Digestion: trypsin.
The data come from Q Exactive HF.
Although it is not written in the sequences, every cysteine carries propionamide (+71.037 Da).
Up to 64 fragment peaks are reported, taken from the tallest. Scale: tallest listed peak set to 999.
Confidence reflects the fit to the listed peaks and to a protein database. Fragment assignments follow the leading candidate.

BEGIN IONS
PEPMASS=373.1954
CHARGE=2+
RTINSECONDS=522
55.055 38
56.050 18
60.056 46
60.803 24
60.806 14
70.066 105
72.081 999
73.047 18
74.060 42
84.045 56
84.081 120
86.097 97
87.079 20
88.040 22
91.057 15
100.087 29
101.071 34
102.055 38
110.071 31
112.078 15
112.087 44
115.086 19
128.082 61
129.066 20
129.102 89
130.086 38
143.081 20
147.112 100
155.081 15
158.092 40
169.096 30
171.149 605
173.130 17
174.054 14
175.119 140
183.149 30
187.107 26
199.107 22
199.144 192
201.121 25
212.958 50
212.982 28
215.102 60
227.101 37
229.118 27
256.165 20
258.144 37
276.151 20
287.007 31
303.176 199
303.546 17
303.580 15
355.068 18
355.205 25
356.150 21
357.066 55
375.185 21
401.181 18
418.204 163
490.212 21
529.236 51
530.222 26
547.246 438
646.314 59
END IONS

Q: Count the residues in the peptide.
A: Its length is 7 residues.

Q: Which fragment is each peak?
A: [(72.081, "imm. V"), (171.149, "a2"), (547.246, "y5"), (303.176, "y3"), (199.144, "b2"), (418.204, "y4"), (175.119, "y1"), (646.314, "y6"), (84.045, "imm. E-H2O"), (529.236, "y5-H2O"), (112.087, "imm. R-NH3"), (158.092, "y1-NH3"), (102.055, "imm. E"), (101.071, "int(GA-CO)"), (229.118, "int(VE)"), (530.222, "y5-NH3"), (201.121, "int(VE-CO)"), (88.040, "imm. D"), (129.066, "int(GA)"), (401.181, "y4-NH3")]

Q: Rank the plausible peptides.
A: VVEDGAR (prob. 99%)

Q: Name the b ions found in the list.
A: b2.

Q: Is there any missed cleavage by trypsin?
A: Zero.

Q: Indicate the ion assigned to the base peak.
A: m/z: 72.081 | Ion: imm. V | Description: the immonium ion of valine